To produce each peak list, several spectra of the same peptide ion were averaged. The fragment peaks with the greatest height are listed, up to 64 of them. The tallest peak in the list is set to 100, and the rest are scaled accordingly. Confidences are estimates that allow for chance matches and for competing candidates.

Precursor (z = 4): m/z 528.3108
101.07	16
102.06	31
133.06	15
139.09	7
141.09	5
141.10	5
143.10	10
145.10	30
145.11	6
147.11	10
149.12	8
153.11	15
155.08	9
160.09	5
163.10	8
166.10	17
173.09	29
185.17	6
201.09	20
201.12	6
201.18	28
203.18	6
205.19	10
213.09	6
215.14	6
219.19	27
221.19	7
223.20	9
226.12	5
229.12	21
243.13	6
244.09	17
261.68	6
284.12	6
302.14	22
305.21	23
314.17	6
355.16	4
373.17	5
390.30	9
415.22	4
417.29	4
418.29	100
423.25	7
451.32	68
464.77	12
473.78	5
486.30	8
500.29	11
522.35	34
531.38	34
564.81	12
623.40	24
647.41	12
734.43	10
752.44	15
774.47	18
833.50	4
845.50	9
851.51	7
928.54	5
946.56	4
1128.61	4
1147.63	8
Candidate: (+304.21)-LIDQATAEIVETAK(+304.21) 99%
Mods: an iTRAQ 8-plex tag on the N-terminus and an iTRAQ 8-plex tag on K14
Calculated monoisotopic mass: 2109.2143 Da
Matched intensity: 67%
Cleavages seen: 10 of 13
Organism: Escherichia coli
Order taken from the database: D3-Q4, A7-I9
Peak identities: 451.32 y1; 522.35 y2; 261.68 y2++; 623.40 y3; 752.44 y4; 851.51 y5; 418.29 b1; 531.38 b2; 774.47 b4; 845.50 b5; 946.56 b6; 734.43 y4-H2O; 833.50 y5-H2O; 928.54 b6-H2O; 1128.61 b8-H2O; 390.30 a1; 145.10 int AT-CO; 155.08 int AT-H2O; 173.09 int AT; 201.09 int AE; 201.12 int ID-CO; 215.14 int EI-CO; 229.12 int ID; 243.13 int EI; 244.09 int DQ; 284.12 int TAE-H2O; 302.14 int TAE; 314.17 int AEI; 373.17 int ATAE; 415.22 int TAEI; 101.07 Q immonium; 102.06 E immonium; 305.21 intact tag

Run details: Biological source: Escherichia coli. Fragmentation used: HCD.